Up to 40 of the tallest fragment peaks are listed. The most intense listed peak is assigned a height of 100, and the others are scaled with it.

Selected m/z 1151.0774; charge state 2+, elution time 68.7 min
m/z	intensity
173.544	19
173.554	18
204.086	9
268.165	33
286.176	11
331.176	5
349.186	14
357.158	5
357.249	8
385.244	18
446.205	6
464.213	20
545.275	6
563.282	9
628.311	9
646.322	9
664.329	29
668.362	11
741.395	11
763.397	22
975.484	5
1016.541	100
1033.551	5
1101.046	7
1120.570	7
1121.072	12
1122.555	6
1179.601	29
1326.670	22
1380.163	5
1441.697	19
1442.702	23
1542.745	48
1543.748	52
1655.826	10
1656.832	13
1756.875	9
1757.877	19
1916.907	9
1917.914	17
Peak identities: 349.186 (y2), 464.213 (y3), 563.282 (y4), 664.329 (y5), 763.397 (y6), 1016.541 (y9), 1179.601 (y10), 1326.670 (y11), 1441.697 (y12), 1542.745 (y13), 1655.826 (y14), 1756.875 (y15), 1916.907 (y16), 286.176 (b3), 385.244 (b4), 545.275 (b5), 646.322 (b6), 975.484 (b9), 1122.555 (b10), 331.176 (y2-18), 446.205 (y3-18), 268.165 (b3-18), 628.311 (b6-18), 741.395 (b7-18), 357.249 (a4), 1442.702 (y12 isotope), 1543.748 (y13 isotope), 1656.832 (y14 isotope), 1917.914 (y16 isotope)
ID: ATLVC[Carbamidomethyl]TITDFYPGVVTVDW[Oxidation]K [75%]; else anything else [25%]
Observed mass: 2300.140 Da

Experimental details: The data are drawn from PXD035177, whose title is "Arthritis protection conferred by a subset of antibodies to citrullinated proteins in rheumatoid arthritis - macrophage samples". Source organism: Mus musculus. Conditions of this sample: material: macrophage protein extract; treatment: LPS stimulation overnight; dose: 500 ng/ml LPS; extract: immunoprecipitation with biotinylated monoclonal antibody. Cleavage enzyme: trypsin. Instrument = Orbitrap Fusion Lumos; fragmentation = HCD.